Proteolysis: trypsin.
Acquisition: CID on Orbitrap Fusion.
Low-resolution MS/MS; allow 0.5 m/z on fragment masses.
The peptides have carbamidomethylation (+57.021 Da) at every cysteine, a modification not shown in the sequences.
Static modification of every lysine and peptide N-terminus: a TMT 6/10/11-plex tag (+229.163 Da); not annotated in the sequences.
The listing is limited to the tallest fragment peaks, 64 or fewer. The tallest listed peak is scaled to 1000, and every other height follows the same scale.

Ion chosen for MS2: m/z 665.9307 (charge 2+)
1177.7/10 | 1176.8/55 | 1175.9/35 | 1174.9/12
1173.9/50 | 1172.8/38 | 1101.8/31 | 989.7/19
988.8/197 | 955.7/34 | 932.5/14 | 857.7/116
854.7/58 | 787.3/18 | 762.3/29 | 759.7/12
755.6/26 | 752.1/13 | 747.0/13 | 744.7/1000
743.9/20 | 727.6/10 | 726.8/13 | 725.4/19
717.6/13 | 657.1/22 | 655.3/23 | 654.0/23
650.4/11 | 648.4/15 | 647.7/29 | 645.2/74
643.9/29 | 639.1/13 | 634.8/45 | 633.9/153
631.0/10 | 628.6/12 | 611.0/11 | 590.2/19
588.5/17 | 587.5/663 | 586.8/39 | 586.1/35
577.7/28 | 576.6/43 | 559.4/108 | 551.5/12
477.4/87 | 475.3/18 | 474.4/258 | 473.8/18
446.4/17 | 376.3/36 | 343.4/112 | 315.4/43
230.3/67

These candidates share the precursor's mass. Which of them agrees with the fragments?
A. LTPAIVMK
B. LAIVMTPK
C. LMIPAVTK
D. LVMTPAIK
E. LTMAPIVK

Candidate C: LMIPAVTK.

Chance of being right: 0.99
Fragment matches:
ion	m/z
y(1)	376.3
y(2)	477.4
y(3)	576.6
y(5)	744.7
y(6)	857.7
y(7)	988.8
b(1)	343.4
b(2)	474.4
b(3)	587.5
b(5)	755.6
b(6)	854.7
b(7)	955.7
a(1)	315.4
a(3) or y(3)-NH3	559.4
precursor-H2O^2	657.1
b(2) 13C	475.3
b(3) 13C	588.5
y(7) 13C	989.7